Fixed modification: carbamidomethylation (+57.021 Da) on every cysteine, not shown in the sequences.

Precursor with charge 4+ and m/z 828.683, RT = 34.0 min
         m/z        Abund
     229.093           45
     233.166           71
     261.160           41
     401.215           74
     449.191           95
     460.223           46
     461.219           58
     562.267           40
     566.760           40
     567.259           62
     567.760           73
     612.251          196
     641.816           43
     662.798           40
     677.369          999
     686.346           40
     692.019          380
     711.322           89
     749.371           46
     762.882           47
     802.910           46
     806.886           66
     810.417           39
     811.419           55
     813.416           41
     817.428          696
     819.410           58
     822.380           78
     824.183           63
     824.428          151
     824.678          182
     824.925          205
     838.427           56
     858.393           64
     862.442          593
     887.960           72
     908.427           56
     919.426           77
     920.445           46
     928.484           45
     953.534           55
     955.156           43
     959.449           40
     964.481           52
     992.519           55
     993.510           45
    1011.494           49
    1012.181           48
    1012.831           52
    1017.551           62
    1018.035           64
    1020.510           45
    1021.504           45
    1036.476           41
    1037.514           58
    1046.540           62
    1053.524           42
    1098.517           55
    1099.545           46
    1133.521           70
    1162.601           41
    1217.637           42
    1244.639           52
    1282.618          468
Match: FLTAGRTDPAHDVRVAVVQYSGTGQQRPER, 0.90
Calculated mass: 3310.6919 Da; Explained intensity: 60%; Backbone bonds with an ion: 10 of 29; Source protein: Collagen alpha-1(VI) chain (COL6A1, P12109); Order taken from the database: F1-L2, T3-D8, P9-D12, V13-R14, Y20-R27, P28-E29
Fragment assignments: 401.215 -> y3; 802.910 -> y14^2+; 838.427 -> y15^2+; 887.960 -> y16^2+; 677.369 -> y18^3+; 817.428 -> y22^3+; 261.160 -> b2; 862.442 -> b8; 1282.618 -> b12; 641.816 -> b12^2+; 953.534 -> b18^2+; 1017.551 -> b19^2+; 1046.540 -> b29^3+; 1011.494 -> y9-NH3; 1098.517 -> y10-NH3; 810.417 -> b15-NH3^2+; 1162.601 -> b22-NH3^2+; 233.166 -> a2; 824.183 -> parent-H2O^4+; 824.428 -> parent-NH3^4+; 824.678 -> parent-NH3^4+ isotope; 824.925 -> parent-NH3^4+ 2nd isotope

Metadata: The sample comes from Homo sapiens. Conditions of this sample: strain: primary adipose-derived stem cells; medium: StemPro E8 serum- and albumin-free medium; time: 24 h preconditioning; method: nanoUPLC C18 reversed phase, Q Exactive Plus, positive mode, label-free. Digestion enzyme: trypsin. Spectra were acquired by HCD fragmentation.